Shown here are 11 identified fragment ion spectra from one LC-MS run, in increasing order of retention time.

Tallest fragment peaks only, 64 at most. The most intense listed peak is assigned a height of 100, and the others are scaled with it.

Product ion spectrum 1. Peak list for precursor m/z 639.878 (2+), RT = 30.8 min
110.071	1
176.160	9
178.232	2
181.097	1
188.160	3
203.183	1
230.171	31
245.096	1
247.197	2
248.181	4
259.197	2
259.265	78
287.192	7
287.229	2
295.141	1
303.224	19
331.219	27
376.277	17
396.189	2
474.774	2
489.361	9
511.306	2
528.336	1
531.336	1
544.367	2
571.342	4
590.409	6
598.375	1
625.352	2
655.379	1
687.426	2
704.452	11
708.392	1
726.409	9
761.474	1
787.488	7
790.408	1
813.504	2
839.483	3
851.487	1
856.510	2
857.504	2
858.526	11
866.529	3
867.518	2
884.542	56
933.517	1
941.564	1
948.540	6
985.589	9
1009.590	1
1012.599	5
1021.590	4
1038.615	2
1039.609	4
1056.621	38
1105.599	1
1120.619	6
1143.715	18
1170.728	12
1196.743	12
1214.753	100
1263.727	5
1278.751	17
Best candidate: [TMT6plex]-TPM[Oxidation]NTLK[TMT6plex] (prob. 0.99)
From protein: Carboxylesterase (est, O32232)
Residues: 158-164
Measured neutral mass: 1277.741 Da
Interpreted peaks: intact tag 230.17, a1 303.22, b1 331.22, y1 376.28, y6++ 474.77, y2 489.36, b3-CH4SO 511.31, y3 590.41, b4-CH4SO 625.35, y4-NH3 687.43, y4 704.45, y5-CH4SO 787.49, b6-CH4SO 839.48, y5 851.49, y6-CH4SO 884.54, y6 948.54, prec 1278.75

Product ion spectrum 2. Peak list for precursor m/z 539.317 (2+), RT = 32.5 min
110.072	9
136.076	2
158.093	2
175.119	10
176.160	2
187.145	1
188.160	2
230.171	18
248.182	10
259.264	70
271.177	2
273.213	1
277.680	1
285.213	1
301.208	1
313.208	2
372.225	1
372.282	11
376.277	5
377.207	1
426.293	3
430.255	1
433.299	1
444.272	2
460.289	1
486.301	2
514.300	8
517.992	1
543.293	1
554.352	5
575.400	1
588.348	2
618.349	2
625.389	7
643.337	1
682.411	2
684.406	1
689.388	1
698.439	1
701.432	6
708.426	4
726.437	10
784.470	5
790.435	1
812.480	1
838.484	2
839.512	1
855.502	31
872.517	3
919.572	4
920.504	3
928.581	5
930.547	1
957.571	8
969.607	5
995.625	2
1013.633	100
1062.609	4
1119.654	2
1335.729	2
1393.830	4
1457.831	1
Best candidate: [TMT6plex]-M[Oxidation]IQATIR (prob. 0.90)
From protein: Ribosomal processing cysteine protease Prp (prp, P26942)
Residues: 1-7
Measured neutral mass: 1076.619 Da
Interpreted peaks: y1-NH3 158.09, y1 175.12, intact tag 230.17, y2-NH3 271.18, y3-NH3 372.23, b1 377.21, b2-CH4SO 426.29, y4 460.29, b3-CH4SO 554.35, y5 588.35, b3 618.35, b4-CH4SO 625.39, y6-NH3 684.41, b4 689.39, y6 701.43, b5-CH4SO 726.44, b5 790.44

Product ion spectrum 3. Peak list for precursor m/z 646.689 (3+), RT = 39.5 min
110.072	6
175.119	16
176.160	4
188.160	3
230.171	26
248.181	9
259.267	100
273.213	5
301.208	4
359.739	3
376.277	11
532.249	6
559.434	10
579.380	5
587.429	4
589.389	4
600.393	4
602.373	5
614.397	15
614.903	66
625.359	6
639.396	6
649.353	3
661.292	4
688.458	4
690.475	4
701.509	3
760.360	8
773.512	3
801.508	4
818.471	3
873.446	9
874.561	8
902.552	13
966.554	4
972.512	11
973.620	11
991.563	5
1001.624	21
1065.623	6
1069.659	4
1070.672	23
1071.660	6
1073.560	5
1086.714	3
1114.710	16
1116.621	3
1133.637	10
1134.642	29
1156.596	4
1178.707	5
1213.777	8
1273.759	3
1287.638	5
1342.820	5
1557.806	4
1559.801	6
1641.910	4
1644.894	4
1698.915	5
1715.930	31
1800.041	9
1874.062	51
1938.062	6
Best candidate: [TMT6plex]-K[TMT6plex]MM[Oxidation]TVIVENQDR (prob. 0.85); or [TMT6plex]-K[TMT6plex]M[Oxidation]MTVIVENQDR (prob. 0.05)
The fragments leave the site open.
From protein: Calcium-transporting ATPase (yloB, O34431)
Residues: 440-451
Measured neutral mass: 1937.045 Da
Interpreted peaks for the leading candidate: y1 175.12, intact tag 230.17, b2++ 359.74, y4 532.25, a1 559.43, b1 587.43, prec-CH4SO+++ 625.36, b7++ 639.40, y5 661.29, a2 690.48, y6 760.36, b3-CH4SO 801.51, y7 873.45, b4-CH4SO 902.55, b4 966.55, y8 972.51, b5-CH4SO 1001.62, b5 1065.62, y9 1073.56, b6-CH4SO 1114.71, y10-CH4SO 1156.60, b6 1178.71, b7-CH4SO 1213.78, y11-CH4SO 1287.64, b8-CH4SO 1342.82, prec 1938.06

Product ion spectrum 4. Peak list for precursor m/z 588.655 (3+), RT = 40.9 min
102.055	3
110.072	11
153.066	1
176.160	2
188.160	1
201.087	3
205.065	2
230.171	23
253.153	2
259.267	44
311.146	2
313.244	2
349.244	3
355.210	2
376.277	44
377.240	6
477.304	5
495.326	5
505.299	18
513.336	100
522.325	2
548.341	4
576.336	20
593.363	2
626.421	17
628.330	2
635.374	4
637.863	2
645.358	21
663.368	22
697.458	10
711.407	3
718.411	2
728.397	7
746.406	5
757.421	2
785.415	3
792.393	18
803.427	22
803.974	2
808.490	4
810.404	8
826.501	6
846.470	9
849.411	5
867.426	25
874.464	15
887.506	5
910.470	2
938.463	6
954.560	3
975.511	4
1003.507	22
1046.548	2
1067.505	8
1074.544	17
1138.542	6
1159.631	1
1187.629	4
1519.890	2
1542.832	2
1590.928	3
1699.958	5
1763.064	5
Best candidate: [TMT6plex]-FQASM[Oxidation]GAEAIHK[TMT6plex] (prob. 0.99)
From protein: DNA-directed RNA polymerase subunit beta' (rpoC, P37871)
Residues: 166-177
Measured neutral mass: 1762.943 Da
Interpreted peaks: Imm-E 102.06, Imm-H 110.07, int(AE) 201.09, int(M[Oxidation]G) 205.07, intact tag 230.17, a1 349.24, y1 376.28, b1 377.24, a2 477.30, y2-H2O 495.33, b2 505.30, y2 513.34, a3 548.34, b3 576.34, y3 626.42, a4 635.37, b4-H2O 645.36, b4 663.37, y4 697.46, b5-CH4SO 746.41, b5-H2O 792.39, b6-CH4SO 803.43, y5-H2O 808.49, b5 810.40, y5 826.50, b6-H2O 849.41, b6 867.43, b7-CH4SO 874.46, a7 910.47, b7 938.46, y7 954.56, b8-CH4SO 1003.51, b8 1067.51, b9-CH4SO 1074.54, b9 1138.54, b10-CH4SO 1187.63

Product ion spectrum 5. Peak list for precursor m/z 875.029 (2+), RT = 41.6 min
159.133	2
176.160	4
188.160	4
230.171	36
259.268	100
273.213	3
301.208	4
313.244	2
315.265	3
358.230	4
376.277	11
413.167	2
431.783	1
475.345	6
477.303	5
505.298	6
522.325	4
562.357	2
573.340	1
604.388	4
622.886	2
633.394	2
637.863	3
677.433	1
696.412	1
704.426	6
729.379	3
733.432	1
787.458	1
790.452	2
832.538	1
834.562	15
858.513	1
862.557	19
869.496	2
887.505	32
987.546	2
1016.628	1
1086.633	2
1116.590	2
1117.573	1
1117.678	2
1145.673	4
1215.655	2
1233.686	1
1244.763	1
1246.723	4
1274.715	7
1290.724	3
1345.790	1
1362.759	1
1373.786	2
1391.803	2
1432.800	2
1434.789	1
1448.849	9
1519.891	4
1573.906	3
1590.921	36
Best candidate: [TMT6plex]-AGFK[TMT6plex]PGEEVK[TMT6plex] (prob. 0.99)
From protein: Enolase (eno, P37869)
Residues: 229-238
Measured neutral mass: 1748.043 Da
Interpreted peaks: intact tag 230.17, a1 273.21, b1 301.21, b2 358.23, y1 376.28, int(PGEE) 413.17, y2 475.35, a3 477.30, b3 505.30, int(GFK[TMT6plex]) 562.36, b7++ 573.34, y3 604.39, y7++ 622.89, b8++ 637.86, y4 733.43, y5 790.45, a4 834.56, b4 862.56, y6-H2O 869.50, y6 887.51, b6 1016.63, a7 1117.68, b7 1145.67, y7 1244.76, a8 1246.72, b8 1274.72, a9 1345.79, b9 1373.79, y9 1448.85

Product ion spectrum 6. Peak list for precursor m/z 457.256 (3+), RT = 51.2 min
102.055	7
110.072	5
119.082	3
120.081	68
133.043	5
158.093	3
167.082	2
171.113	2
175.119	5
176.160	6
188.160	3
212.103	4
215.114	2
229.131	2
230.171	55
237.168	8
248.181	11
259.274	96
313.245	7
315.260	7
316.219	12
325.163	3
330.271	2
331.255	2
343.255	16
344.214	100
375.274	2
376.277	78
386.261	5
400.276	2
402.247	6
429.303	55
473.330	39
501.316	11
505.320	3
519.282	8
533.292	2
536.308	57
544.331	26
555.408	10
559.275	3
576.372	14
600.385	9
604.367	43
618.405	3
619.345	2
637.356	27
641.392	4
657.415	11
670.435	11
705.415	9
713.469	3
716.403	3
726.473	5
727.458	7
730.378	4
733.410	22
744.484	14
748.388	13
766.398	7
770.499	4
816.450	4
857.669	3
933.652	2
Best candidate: [TMT6plex]-NLFETC[Carbamidomethyl]K[TMT6plex] (prob. 0.98)
From protein: Succinate--CoA ligase [ADP-forming] subunit alpha (sucD, P80865)
Residues: 292-298
Measured neutral mass: 1368.746 Da
Interpreted peaks: Imm-E 102.06, Imm-F 120.08, Imm-C(cam) 133.04, intact tag 230.17, a1 316.22, b1 344.21, y1 376.28, a2 429.30, y2-NH3 519.28, y2 536.31, a3 576.37, b3 604.37, y3-H2O 619.35, y3 637.36, a4 705.42, b4 733.41, y4-H2O 748.39, y4 766.40, b5-H2O 816.45

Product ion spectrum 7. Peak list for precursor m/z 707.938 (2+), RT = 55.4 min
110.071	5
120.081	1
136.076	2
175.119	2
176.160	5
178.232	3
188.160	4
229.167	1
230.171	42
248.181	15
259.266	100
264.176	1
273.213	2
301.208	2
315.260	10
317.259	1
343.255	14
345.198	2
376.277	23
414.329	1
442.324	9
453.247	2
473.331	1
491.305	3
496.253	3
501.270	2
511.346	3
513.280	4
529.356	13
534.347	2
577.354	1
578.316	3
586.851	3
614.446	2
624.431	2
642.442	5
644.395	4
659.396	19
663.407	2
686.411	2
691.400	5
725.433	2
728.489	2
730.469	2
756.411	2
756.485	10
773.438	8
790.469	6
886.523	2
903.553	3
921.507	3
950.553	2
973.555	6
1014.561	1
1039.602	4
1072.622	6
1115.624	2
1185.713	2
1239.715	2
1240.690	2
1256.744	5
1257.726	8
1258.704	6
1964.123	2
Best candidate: [TMT6plex]-IVSINPADK[TMT6plex] (prob. 0.99)
From protein: 1-pyrroline-5-carboxylate dehydrogenase 2 (putC, P94391)
Residues: 52-60
Measured neutral mass: 1413.861 Da
Interpreted peaks: intact tag 230.17, a1 315.26, b1 343.26, y1 376.28, a2 414.33, b2 442.32, y2 491.31, b3-H2O 511.35, b3 529.36, a4 614.45, b4-H2O 624.43, b4 642.44, y4 659.40, a5 728.49, y5-NH3 756.41, b5 756.49, y5 773.44, y6 886.52, y7 973.56, b8 1039.60, y8 1072.62
Probably co-isolated: [TMT6plex]-AYNLVIPPSGR/2 at m/z 708.41, with y1 175.12, y5 513.28, b3 578.32, b4 691.40, y7 725.43, b5 790.47, b6 903.55, y10 1115.62

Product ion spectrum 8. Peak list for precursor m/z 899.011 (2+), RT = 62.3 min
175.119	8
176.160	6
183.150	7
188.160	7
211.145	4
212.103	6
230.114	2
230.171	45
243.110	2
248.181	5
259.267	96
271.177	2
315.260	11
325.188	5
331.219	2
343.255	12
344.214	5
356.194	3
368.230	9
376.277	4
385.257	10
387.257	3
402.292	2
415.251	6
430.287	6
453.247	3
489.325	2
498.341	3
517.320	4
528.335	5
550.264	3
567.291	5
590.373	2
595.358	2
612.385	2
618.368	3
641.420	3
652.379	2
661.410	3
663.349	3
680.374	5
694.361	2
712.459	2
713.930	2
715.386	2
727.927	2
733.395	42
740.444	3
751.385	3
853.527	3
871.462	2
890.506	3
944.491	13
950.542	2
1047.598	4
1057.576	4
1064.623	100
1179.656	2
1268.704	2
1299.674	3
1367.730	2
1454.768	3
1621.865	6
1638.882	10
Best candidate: [TMT6plex]-LSSTDPNLQNIPIR (prob. 0.99)
From protein: DNA polymerase I (polA, O34996)
Residues: 620-633
Measured neutral mass: 1796.007 Da
Interpreted peaks: y1 175.12, int(IP-CO) 183.15, int(IP) 211.15, int(PN) 212.10, intact tag 230.17, int(QN) 243.11, y2-NH3 271.18, a1 315.26, int(PNL) 325.19, b1 343.26, int(NLQ) 356.19, y3-NH3 368.23, y3 385.26, a2 402.29, b2 430.29, int(PNLQ) 453.25, a3 489.33, y4 498.34, b3 517.32, int(PNLQN) 567.29, a4 590.37, y5-NH3 595.36, y5 612.39, b4 618.37, int(PNLQNI) 680.37, b5-H2O 715.39, b5 733.40, y6 740.44, y7 853.53, b7 944.49, y8-NH3 950.54, y9-NH3 1047.60, b8 1057.58, y9 1064.62, y10 1179.66, b10 1299.67, y12 1367.73, y13 1454.77

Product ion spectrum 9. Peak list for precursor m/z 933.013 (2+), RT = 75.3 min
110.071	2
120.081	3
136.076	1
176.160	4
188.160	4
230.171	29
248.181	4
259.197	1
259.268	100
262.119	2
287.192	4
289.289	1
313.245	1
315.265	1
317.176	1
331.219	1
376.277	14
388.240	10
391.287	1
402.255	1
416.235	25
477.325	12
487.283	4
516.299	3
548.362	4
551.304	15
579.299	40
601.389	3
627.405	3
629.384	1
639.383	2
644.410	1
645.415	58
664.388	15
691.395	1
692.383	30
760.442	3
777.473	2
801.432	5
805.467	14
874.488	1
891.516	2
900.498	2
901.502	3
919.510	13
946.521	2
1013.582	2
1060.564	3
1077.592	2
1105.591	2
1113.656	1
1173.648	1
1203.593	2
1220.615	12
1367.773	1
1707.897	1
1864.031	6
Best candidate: [TMT6plex]-GEYIINWDPATK[TMT6plex] (prob. 0.99)
From protein: Valine--tRNA ligase (valS, Q05873)
Residues: 175-186
Measured neutral mass: 1864.011 Da
Interpreted peaks: Imm-Y 136.08, intact tag 230.17, a1 259.20, b1 287.19, y1 376.28, a2 388.24, b2 416.24, y2 477.33, y3 548.36, a3 551.30, b3 579.30, y4-H2O 627.41, y4 645.42, a4 664.39, b4 692.38, y5 760.44, a5 777.47, b5 805.47, a6 891.52, b6-H2O 901.50, b6 919.51, y6 946.52, y7 1060.56, a7 1077.59, b7 1105.59, y8 1173.65, b8-NH3 1203.59, b8 1220.62

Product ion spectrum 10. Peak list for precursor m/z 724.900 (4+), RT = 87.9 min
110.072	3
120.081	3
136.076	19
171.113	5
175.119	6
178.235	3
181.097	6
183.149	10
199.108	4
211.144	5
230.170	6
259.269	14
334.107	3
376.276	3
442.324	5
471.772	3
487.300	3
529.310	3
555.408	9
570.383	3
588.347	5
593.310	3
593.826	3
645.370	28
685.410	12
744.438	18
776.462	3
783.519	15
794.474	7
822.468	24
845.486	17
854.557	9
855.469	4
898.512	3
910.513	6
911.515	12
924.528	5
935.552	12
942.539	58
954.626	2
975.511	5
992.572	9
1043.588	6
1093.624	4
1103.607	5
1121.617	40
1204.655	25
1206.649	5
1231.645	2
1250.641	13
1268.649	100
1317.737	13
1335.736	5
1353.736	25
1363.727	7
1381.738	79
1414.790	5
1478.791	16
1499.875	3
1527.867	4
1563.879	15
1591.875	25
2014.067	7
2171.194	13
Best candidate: [TMT6plex]-LLNDHLGEM[Oxidation]LPIVYTPTVGTAIQR (prob. 0.99)
From protein: NAD-dependent malic enzyme 3 (malS, O34389)
Residues: 92-115
Measured neutral mass: 2895.571 Da
Interpreted peaks: Imm-H 110.07, Imm-Y 136.08, int(LG) 171.11, y1 175.12, int(TP-H2O) 181.10, int(LP-CO) 183.15, int(TP) 199.11, int(LP) 211.14, intact tag 230.17, int(GEM[Oxidation]) 334.11, y9++ 471.77, y4 487.30, b3 570.38, y5 588.35, y6 645.37, b4 685.41, y7 744.44, a5 794.47, b5 822.47, y8 845.49, y9-H2O 924.53, b6 935.55, y9 942.54, b7 992.57, y10 1043.59, a8 1093.62, b8-H2O 1103.61, b8 1121.62, b9-CH4SO 1204.66, y11 1206.65, b9-H2O 1250.64, b9 1268.65, b10-CH4SO 1317.74, a10 1353.74, b10-H2O 1363.73, b10 1381.74, b11-CH4SO 1414.79, b11 1478.79, b12-CH4SO 1527.87, a12 1563.88, b12 1591.88

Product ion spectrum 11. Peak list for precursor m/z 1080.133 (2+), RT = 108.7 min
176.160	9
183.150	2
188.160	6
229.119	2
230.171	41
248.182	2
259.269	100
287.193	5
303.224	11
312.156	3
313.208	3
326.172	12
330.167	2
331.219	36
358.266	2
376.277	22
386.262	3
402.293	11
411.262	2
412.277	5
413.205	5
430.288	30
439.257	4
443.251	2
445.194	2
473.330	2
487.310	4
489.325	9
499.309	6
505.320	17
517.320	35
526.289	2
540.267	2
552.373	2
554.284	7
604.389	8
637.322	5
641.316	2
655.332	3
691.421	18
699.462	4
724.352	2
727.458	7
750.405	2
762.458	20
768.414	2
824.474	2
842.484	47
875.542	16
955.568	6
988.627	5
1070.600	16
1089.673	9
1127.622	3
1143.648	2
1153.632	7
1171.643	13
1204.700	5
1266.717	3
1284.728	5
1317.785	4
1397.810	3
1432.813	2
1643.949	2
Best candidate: [TMT6plex]-TVSPLDIDTIIASVEK[TMT6plex] (prob. 0.99)
From protein: Pyruvate dehydrogenase E1 component subunit beta (pdhB, P21882)
Residues: 238-253
Measured neutral mass: 2158.251 Da
Interpreted peaks: int(LD) 229.12, intact tag 230.17, a1 303.22, int(IDT-H2O) 312.16, int(PLD) 326.17, int(IDT) 330.17, b1 331.22, y1-H2O 358.27, y1 376.28, a2 402.29, b2-H2O 412.28, int(SPLD) 413.21, b2 430.29, int(PLDI) 439.26, int(IDTI) 443.25, int(DIDT) 445.19, y2-H2O 487.31, a3 489.33, b3-H2O 499.31, y2 505.32, b3 517.32, int(PLDID) 554.28, y3 604.39, int(PLDIDT) 655.33, y4 691.42, a5 699.46, b5 727.46, y5 762.46, b6-H2O 824.47, b6 842.48, y6 875.54, b7 955.57, y7 988.63, b8 1070.60, y8 1089.67, a9 1143.65, b9-H2O 1153.63, b9 1171.64, y9 1204.70, b10-H2O 1266.72, b10 1284.73, y10 1317.79, b11 1397.81, y11 1432.81

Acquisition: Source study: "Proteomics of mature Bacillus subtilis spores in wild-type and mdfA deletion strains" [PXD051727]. Sampled organism(s): Bacillus subtilis PY79. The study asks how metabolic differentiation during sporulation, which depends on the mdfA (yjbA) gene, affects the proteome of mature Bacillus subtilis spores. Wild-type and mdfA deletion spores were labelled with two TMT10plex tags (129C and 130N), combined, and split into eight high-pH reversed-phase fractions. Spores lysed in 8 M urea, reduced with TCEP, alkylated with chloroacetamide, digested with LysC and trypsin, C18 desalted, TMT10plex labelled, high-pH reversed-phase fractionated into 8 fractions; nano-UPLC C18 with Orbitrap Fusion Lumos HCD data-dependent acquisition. Sample conditions: strain: PY79; material: mature spores; extract: high pH reversed-phase peptide fraction; fraction: 5. Cleaved with trypsin.